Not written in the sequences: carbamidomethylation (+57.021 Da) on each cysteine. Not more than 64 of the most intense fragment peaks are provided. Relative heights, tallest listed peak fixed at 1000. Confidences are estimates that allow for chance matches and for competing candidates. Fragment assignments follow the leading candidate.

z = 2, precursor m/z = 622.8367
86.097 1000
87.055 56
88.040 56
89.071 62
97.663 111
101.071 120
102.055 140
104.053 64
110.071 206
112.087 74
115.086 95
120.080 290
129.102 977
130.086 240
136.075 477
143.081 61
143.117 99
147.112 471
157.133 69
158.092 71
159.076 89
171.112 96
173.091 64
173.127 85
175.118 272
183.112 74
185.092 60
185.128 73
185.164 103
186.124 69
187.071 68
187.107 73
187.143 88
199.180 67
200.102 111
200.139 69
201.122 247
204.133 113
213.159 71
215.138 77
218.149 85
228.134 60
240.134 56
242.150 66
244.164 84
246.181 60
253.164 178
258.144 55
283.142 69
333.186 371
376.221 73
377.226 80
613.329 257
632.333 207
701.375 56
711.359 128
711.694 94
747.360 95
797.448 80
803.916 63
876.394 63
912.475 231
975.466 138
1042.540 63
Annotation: 175.118 = y1, 333.186 = y3, 632.333 = y6, 747.360 = y7, 876.394 = y8, 975.466 = y9, 613.329 = b5, 797.448 = b7, 912.475 = b8, 158.092 = y1-NH3, 253.164 = b2-NH3, 86.097 = L/I immonium, 88.040 = D immonium, 102.055 = E immonium, 112.087 = R-NH3 immonium
ID: LRVEDAIN[Deamidated]SAR - very high
Monoisotopic mass: 1243.6521 Da
Backbone bonds with an ion: 7 of 10
Residues whose order the peaks leave open: L1-R2, A6-I7, S9-A10

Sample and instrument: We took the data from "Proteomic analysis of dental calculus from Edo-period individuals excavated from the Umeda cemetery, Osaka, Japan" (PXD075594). The sample: organism: Homo sapiens; material: dental calculus (archaeological). Protease: trypsin. MS instrument: Q Exactive Plus | fragmentation: HCD.